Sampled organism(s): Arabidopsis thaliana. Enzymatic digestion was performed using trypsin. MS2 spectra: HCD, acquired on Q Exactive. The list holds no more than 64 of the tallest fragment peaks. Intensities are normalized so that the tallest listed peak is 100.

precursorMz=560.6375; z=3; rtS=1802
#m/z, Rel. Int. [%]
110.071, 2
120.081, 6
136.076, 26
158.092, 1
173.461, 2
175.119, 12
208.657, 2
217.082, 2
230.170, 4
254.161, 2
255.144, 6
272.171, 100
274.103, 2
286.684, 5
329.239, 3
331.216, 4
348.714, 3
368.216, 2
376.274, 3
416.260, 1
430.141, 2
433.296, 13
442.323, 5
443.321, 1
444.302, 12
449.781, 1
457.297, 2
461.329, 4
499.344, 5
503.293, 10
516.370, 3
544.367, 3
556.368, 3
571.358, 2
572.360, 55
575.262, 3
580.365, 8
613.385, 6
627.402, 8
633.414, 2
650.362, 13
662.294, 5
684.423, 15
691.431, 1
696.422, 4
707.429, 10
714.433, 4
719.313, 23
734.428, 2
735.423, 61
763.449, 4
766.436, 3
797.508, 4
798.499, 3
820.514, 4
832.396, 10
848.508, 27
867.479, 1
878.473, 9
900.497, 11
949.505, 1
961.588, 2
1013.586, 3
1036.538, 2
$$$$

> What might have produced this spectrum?
[TMT6plex]-TIQYLIGSGMDPR (99%)

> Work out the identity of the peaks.
175.119 is y1; 272.171 is y2; 575.262 is y5; 662.294 is y6; 719.313 is y7; 832.396 is y8; 331.216 is b1; 444.302 is b2; 572.360 is b3; 735.423 is b4; 848.508 is b5; 961.588 is b6; 158.092 is y1-NH3; 254.161 is y2-H2O; 255.144 is y2-NH3; 544.367 is a3; 707.429 is a4; 820.514 is a5; 136.076 is immonium Y; 230.170 is intact tag

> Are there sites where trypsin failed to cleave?
It has none.

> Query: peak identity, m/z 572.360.
m/z 572.360 is b3: the first 3 residues (TIQ), charge 1+.